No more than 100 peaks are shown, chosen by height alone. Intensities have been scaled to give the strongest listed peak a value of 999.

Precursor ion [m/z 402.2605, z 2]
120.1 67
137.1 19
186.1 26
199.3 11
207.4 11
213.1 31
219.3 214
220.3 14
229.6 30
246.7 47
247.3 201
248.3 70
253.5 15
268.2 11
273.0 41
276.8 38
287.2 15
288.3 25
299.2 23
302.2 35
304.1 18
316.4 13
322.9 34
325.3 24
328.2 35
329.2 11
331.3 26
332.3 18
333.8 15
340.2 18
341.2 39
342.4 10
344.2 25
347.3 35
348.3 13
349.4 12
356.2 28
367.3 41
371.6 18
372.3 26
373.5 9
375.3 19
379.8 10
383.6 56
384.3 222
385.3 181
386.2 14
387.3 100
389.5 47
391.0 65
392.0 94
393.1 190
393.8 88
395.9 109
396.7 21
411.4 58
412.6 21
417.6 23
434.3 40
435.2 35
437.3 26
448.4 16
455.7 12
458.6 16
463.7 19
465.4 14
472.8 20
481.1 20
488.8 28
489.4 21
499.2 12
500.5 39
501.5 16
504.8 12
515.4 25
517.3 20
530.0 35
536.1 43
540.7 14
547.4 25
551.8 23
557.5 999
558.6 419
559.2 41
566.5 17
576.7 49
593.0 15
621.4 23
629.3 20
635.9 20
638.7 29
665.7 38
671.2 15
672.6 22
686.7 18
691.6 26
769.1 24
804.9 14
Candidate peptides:
- FVGLVLR (confidence 0.95)
Formula: C39H66N10O8
Error: -0.1 ppm
Explained intensity: 44%
Bond coverage: 4 of 6
Measured neutral mass: 802.506 Da
Stretches of unproven order: F1-V2, L6-R7
Fragment assignments:
557.5 → y_5
558.6 → y_5 isotope
219.3 → a_2
247.3 → b_2
393.1 → prec-H2O++
387.3 → y_3
500.5 → y_4
288.3 → y_2
501.5 → y_4 isotope

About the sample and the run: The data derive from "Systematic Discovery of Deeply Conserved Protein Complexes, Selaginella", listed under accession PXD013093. Sample: Selaginella moellendorffii. Conditions of this sample: run type: fraction series; material: green tissue; extract: native protein extract, size exclusion chromatography; fraction: SEC fraction 03. The protein sample was treated with trypsin for digestion. The spectra were recorded on Orbitrap Fusion Lumos. Fragment m/z values are accurate only to about 0.5.